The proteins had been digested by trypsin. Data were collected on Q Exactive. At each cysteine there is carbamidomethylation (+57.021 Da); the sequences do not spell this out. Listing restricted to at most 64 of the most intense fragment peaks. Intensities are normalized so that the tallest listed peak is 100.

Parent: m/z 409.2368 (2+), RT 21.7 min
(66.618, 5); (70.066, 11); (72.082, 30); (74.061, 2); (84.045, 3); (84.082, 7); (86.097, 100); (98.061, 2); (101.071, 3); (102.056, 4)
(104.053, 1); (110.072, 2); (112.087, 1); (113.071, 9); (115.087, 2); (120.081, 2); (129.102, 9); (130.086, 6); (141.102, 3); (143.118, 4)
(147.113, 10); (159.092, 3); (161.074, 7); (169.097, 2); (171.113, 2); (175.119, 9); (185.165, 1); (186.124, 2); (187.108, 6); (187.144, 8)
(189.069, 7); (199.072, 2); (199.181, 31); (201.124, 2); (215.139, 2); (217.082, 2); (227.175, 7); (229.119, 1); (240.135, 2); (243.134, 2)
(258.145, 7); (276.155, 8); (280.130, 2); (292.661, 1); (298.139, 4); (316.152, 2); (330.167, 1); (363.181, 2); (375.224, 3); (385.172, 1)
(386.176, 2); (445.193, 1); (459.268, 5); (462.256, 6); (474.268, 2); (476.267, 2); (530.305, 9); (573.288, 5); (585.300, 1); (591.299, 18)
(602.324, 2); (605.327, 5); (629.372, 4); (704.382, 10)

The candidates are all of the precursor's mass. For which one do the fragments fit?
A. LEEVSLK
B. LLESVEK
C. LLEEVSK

Choice B, LLESVEK. Matching the b and y ions to the spectrum gives 3 for A, 7 for B and 5 for C.

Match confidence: 99%
Ion assignments:
72.082: immonium V
84.045: immonium E-H2O
84.082: immonium K-NH3
86.097: immonium L/I
102.056: immonium E
129.102: y1-H2O
130.086: y1-NH3
147.113: y1
169.097: internal SV-H2O
187.108: internal SV
199.072: internal ES-H2O
199.181: a2
201.124: internal VE-CO
215.139: internal LE-CO
217.082: internal ES
227.175: b2
229.119: internal VE
243.134: internal LE
258.145: y2-H2O
276.155: y2
298.139: internal ESV-H2O
316.152: internal ESV
330.167: internal LES
375.224: y3
445.193: internal ESVE
462.256: y4
573.288: y5-H2O
591.299: y5
704.382: y6